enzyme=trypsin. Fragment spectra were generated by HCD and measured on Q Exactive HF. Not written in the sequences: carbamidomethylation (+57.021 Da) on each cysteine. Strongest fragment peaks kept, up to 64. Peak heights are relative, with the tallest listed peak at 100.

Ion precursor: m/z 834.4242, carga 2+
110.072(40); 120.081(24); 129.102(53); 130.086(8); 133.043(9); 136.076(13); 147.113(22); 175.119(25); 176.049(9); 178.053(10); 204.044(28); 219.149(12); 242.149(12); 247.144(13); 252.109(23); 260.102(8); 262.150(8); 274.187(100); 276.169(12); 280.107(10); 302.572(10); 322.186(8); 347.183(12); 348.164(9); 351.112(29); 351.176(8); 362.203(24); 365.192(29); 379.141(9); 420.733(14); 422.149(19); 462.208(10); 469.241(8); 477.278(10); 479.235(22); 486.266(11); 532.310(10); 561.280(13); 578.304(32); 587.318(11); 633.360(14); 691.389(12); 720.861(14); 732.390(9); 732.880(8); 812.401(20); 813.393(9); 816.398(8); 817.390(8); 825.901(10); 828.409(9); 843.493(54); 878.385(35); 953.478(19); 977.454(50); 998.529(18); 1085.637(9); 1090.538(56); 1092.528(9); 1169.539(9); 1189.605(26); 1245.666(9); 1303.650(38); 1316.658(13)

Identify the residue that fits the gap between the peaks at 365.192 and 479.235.
The match is asparagine (N): gap 114.043, residue mass 114.043.

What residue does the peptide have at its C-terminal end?
That is arginine (R).

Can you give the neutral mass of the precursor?
The calculation (m/z − 1.00728) × 2 returns 1666.834 Da.

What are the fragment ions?
  175.119 y1 +R
  274.187 y2 +V
  486.266 y4 +PD
  587.318 y5 +T
  878.385 y7 +CM
  977.454 y8 +V
  1090.538 y9 +I
  1189.605 y10 +V
  1303.650 y11 +N
  720.861 y12^2+ +H
  365.192 b3 +LNH
  479.235 b4 +N
  578.304 b5 +V
  691.389 b6 +I
  469.241 y4-NH3
  347.183 b3-H2O
  348.164 b3-NH3
  462.208 b4-NH3
  561.280 b5-NH3
  825.901 p-NH3^2+
  252.109 internal-NH
  351.176 internal-HNV
  110.072 immonium H
  133.043 immonium C(cam)

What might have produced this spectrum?
1. LNHNVIVCMTPDVR, 99%

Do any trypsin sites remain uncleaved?
Count: 0.

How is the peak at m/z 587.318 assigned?
m/z 587.318 is identified as y5, representing the last 5 residues (TPDVR), charge 1+.

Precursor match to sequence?
The error is +3.3 ppm relative to the theoretical m/z of 834.4214.